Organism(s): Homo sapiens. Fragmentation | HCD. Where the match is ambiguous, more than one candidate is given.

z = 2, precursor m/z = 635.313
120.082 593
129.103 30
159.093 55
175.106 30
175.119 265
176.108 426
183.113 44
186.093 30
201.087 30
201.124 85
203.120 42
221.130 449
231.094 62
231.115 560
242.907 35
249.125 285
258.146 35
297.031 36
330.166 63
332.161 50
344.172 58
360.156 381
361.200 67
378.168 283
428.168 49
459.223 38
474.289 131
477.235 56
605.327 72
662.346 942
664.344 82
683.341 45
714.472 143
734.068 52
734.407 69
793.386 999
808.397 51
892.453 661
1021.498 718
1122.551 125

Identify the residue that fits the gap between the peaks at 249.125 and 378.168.
The observed gap, 129.043, agrees with the residue mass of glutamate (E), 129.043.

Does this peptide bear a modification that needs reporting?
No, nothing to report.

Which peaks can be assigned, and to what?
{"Imm-F": 120.082, "Imm-W": 159.093, "y1": 175.119, "a2": 221.130, "b2-H2O": 231.115, "b2": 249.125, "internal-TEV": 330.166, "y2-NH3": 344.172, "b3-H2O": 360.156, "y2": 361.200, "b3": 378.168, "b4-H2O": 459.223, "y3": 474.289, "b4": 477.235, "y4": 605.327, "y5": 662.346, "y6": 793.386, "y7": 892.453, "y8": 1021.498, "y9": 1122.551}

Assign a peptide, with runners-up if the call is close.
FTEVMGMLWR
Estimated probability: 0.99

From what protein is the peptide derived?
Epsin-3 (EPN3, Q9H201), residues 53 to 62.